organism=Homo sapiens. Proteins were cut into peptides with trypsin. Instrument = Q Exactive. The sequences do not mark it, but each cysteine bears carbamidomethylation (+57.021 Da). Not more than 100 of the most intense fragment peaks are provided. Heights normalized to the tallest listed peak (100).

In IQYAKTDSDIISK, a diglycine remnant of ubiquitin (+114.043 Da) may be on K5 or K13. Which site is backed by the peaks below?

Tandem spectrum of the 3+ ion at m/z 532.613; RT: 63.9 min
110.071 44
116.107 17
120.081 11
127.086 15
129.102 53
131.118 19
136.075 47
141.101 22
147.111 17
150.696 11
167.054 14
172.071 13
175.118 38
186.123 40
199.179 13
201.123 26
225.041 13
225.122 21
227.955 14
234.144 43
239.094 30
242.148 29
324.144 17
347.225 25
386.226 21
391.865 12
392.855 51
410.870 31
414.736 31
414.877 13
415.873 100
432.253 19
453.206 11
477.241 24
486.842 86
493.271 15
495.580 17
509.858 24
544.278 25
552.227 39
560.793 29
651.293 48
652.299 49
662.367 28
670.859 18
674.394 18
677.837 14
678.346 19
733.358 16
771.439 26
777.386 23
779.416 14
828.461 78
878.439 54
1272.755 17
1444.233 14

The fragment evidence, y2 at 234.144, y6 at 662.367 and y8 at 878.439, agrees with K5 but not with K13. The site is K5, that is, IQYAK(gg)TDSDIISK.

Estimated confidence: near certain, 99%
Ion assignments:
y1: 147.111
y2: 234.144
y3: 347.225
y6: 662.367
y7: 777.386
y8: 878.439
y9(2+): 560.793
y11(2+): 677.837
b2: 242.148
y1-18: 129.102
y12-17(2+): 733.358
b2-17: 225.122
YAK(gg) internal: 477.241
immonium Y: 136.075